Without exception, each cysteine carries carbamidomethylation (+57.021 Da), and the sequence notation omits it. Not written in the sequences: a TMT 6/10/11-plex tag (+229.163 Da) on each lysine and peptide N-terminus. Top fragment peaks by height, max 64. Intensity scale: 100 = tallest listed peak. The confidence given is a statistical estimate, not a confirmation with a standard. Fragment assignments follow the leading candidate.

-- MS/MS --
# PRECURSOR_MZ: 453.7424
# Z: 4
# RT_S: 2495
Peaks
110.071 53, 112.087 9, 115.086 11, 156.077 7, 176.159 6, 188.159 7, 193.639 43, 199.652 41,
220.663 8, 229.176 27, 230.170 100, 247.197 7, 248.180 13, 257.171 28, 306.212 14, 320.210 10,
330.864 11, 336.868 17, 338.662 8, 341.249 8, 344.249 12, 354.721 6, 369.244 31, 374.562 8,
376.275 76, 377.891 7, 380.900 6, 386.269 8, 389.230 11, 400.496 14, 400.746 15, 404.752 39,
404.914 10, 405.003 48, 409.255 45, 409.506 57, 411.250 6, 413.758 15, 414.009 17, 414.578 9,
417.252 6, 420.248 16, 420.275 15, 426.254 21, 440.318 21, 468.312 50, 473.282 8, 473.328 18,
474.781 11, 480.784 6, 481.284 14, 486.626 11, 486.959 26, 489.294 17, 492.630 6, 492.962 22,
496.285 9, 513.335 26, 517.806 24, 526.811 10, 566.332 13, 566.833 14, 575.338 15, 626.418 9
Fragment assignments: imm(H) = 110.071; imm(R-17) = 112.087; b1(2+) = 193.639; cleaved tag = 230.170; y2(2+) = 257.171; b4(2+) = 320.210; b5-98(2+) = 354.721; y1 = 376.275; b1 = 386.269; y5(2+) = 420.275; b2-17 = 468.312; y2 = 513.335; y3 = 626.418
First choice: RVPGS(ph)S(ph)GRLHK
Assignment confidence: high, 99%
Could also be: -
Mods: phosphorylation on S5 and phosphorylation on S6
Bonds covered: 6 of 10
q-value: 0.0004
Source protein: Serine/threonine-protein kinase OSR1 (OXSR1, O95747)
Species: Homo sapiens
Residues the ladder does not order: V2-G4, G7-R8

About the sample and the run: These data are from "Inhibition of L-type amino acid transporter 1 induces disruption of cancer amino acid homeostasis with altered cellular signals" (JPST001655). Sample species: Homo sapiens. Tryptic phosphopeptides enriched by Fe(III)-IMAC, TMT 10-plex labeled, mixed, high pH C18 fractionated; nano LC-MS/MS on Q Exactive, MS2-based TMT quantitation. The sample: material: biliary tract cancer cells; strain: KKU-213; time: 30 min; extract: Fe(III)-IMAC phosphopeptide enrichment. Digestion was done with trypsin. MS instrument: Q Exactive.